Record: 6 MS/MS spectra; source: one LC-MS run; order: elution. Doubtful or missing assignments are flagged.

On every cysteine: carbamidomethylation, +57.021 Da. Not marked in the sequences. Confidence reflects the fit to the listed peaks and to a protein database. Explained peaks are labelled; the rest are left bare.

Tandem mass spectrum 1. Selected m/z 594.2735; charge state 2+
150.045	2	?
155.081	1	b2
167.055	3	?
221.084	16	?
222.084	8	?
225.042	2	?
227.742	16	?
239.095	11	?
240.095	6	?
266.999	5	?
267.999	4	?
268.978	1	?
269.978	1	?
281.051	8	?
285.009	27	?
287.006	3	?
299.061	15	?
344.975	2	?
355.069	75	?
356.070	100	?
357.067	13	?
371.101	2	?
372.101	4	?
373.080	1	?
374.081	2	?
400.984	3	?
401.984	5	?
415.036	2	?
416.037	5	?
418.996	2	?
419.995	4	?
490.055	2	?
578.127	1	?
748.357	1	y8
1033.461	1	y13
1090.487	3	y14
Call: PGGGGGGPGSGSTSR - 60%

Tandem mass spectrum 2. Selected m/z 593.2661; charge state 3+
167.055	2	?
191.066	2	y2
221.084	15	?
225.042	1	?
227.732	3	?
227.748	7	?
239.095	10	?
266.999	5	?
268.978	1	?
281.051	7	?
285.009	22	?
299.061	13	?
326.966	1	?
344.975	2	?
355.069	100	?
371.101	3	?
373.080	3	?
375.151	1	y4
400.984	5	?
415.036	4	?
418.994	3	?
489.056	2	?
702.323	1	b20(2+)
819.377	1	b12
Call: GPGPGGPGGAGGAR[Deamidated]GGAGGGPSGD - 35%

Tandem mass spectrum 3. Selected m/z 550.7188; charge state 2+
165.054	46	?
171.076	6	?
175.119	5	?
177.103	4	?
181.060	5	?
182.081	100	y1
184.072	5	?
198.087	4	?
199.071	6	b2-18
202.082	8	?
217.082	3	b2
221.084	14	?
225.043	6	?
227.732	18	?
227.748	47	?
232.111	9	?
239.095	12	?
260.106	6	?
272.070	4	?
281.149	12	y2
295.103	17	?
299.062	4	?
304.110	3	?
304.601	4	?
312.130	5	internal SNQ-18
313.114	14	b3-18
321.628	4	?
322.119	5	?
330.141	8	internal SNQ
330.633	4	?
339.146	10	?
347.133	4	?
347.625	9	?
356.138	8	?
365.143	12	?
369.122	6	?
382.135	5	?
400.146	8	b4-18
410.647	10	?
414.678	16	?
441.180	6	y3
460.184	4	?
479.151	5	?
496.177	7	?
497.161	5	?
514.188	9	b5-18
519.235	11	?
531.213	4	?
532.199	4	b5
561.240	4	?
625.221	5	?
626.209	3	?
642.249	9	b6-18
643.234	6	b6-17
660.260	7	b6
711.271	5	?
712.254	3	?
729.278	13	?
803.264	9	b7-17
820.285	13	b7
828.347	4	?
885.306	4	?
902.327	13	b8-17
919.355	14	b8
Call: ESNSNQCVY - 99%
Mass error: -0.9 ppm
Explained intensity: 38%
Bond coverage: 5 of 8
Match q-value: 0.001

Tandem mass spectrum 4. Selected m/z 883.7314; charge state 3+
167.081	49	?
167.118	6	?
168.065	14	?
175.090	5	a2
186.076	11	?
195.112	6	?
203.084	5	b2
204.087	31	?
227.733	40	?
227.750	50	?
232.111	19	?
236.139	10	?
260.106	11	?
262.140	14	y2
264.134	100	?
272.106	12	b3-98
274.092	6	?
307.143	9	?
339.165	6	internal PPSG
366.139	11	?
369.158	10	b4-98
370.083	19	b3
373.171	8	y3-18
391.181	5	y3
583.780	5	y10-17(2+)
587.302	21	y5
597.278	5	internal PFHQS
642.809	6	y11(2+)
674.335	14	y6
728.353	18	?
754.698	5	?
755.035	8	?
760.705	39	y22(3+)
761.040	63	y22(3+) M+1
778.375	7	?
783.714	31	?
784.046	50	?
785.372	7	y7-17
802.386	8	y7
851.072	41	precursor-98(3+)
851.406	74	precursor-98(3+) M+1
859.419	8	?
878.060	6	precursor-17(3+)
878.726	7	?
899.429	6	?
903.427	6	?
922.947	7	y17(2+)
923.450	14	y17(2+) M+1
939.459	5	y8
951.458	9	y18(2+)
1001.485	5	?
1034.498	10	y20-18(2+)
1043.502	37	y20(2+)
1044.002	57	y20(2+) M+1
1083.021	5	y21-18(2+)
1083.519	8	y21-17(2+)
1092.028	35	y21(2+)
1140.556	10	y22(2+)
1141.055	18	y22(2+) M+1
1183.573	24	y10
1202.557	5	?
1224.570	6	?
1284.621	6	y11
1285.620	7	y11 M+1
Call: MAS[Phospho]PPPSGPPSAAHTPFHQSPVEDK - 99%
Mass error: -0.3 ppm
Explained intensity: 54%
Bond coverage: 14 of 24
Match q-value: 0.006

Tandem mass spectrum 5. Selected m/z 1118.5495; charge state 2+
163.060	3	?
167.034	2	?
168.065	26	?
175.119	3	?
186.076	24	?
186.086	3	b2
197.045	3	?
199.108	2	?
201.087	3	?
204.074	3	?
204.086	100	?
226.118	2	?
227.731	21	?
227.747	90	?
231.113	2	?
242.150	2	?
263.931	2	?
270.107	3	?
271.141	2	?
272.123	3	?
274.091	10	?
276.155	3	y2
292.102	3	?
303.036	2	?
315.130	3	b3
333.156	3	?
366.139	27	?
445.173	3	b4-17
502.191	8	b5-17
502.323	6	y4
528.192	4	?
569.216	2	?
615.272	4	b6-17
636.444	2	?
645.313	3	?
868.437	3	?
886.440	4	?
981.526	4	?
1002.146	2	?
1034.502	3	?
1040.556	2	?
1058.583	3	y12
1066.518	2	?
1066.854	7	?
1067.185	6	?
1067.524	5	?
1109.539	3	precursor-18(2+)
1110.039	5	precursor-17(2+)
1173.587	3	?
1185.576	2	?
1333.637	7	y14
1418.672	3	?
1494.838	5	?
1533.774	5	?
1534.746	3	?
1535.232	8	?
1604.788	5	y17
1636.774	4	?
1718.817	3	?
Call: QGEFGLASICN[Deamidated]GGGGASAVLIEK - 90%
Mass error: +0.1 ppm
Explained intensity: 11%
Bond coverage: 7 of 22
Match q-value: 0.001

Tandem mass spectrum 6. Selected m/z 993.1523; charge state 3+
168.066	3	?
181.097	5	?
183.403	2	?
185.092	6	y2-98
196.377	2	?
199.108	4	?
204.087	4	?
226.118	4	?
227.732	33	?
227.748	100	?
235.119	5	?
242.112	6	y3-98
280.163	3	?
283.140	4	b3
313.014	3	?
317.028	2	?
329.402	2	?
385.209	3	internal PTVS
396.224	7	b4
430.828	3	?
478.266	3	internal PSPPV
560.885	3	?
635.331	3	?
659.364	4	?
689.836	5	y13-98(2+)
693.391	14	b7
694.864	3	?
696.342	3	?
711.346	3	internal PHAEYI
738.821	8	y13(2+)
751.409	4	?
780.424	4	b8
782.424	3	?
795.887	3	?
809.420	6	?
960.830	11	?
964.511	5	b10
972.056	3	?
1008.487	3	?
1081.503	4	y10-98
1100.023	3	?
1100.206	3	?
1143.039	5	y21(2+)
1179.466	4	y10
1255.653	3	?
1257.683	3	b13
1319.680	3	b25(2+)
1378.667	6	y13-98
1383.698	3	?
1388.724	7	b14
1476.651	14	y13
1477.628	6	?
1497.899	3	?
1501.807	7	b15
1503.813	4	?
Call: GPQLPTVSPSPPVMIPTVPHAEYIEGS[Phospho]P - 85%
Mass error: +0.2 ppm
Explained intensity: 32%
Bond coverage: 10 of 27
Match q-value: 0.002

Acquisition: Proteins were cut into peptides with trypsin. The spectra were recorded with HCD fragmentation.